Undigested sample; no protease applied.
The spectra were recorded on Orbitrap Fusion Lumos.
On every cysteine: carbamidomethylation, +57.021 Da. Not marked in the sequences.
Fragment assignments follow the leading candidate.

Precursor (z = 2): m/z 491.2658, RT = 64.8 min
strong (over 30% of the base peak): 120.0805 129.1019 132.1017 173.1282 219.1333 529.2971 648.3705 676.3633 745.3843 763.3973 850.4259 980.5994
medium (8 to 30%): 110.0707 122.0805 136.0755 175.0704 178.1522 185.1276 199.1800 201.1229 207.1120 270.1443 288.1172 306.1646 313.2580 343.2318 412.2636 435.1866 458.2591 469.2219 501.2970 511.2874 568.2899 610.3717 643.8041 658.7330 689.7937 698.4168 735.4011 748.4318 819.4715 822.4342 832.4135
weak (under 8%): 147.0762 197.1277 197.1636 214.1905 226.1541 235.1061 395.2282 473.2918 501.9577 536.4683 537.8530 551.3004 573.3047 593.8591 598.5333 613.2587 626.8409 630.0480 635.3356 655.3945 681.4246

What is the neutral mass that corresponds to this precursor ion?
The value is 980.517 Da, the product of (m/z − 1.00728) and 2.

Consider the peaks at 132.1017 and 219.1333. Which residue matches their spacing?
Subtraction gives 87.0316, which matches the residue mass of serine (S) (87.0320).

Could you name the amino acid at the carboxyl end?
That is leucine or isoleucine (L/I).

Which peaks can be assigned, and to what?
* 132.1017 = y1
* 219.1333 = y2
* 306.1646 = y3
* 343.2318 = b3
* 458.2591 = b4
* 529.2971 = b5
* 676.3633 = b6
* 763.3973 = b7
* 850.4259 = b8
* 201.1229 = y2-H2O
* 511.2874 = b5-H2O
* 745.3843 = b7-H2O
* 832.4135 = b8-H2O
* 214.1905 = a2
* 648.3705 = a6
* 735.4011 = a7
* 822.4342 = a8
* 147.0762 = internal-SS-CO
* 175.0704 = internal-SS
* 207.1120 = internal-FS-CO
* 235.1061 = internal-FS
* 288.1172 = internal-TDA
* 435.1866 = internal-TDAF
* 120.0805 = imm F

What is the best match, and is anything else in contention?
KITDAFSSL, almost certain

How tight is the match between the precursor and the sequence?
The calculated m/z is 491.2662, so the error is -0.8 ppm.

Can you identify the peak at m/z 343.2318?
m/z 343.2318: b3, the first 3 residues (KIT), charge 1+.

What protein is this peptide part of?
Vacuolar protein sorting-associated protein 33B (VPS33B, Q9H267, Homo sapiens), residues 470 to 478.

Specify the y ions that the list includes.
y1, y2 and y3.